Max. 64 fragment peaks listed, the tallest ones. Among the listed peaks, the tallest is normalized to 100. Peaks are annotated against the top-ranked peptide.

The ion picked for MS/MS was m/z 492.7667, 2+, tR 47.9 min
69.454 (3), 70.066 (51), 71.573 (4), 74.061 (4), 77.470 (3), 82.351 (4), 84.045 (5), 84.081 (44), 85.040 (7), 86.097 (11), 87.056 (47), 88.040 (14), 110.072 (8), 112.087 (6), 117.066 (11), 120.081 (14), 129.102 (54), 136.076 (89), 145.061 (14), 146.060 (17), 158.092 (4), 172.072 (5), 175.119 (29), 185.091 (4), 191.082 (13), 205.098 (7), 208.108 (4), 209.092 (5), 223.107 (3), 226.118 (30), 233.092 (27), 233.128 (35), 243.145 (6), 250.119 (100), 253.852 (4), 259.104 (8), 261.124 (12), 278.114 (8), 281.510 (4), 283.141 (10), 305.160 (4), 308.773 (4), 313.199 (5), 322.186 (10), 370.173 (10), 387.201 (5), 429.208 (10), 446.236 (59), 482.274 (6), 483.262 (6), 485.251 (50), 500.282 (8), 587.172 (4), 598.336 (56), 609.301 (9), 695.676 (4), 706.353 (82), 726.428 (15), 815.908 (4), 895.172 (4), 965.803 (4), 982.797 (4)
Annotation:
ion	m/z
y1	175.12
y2	322.19
y3	485.25
y4	598.34
y5	726.43
b2	145.06
b3	259.10
b4	387.20
b5	500.28
y1-NH3	158.09
y2-NH3	305.16
b4-NH3	370.17
b5-H2O	482.27
b5-NH3	483.26
a2	117.07
immonium K-NH3	84.08
immonium L/I	86.10
immonium N	87.06
immonium R-NH3	112.09
immonium F	120.08
immonium Y	136.08
Possible sequences:
1) SGNKLYFR, probability 0.99
Molecular formula: C45H69N13O12
Precursor error: -0.0 ppm
Matched intensity: 41%
Bond coverage: 6 of 7
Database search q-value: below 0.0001
Taxon: Leishmania tarentolae
Measured neutral mass: 983.519 Da
Residues the ladder does not order: S1-G2

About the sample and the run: Species listed for the study: Leishmania tarentolae and Trypanosoma cruzi cruzi. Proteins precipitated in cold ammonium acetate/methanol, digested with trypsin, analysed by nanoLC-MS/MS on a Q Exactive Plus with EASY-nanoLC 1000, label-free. Digestion enzyme: trypsin.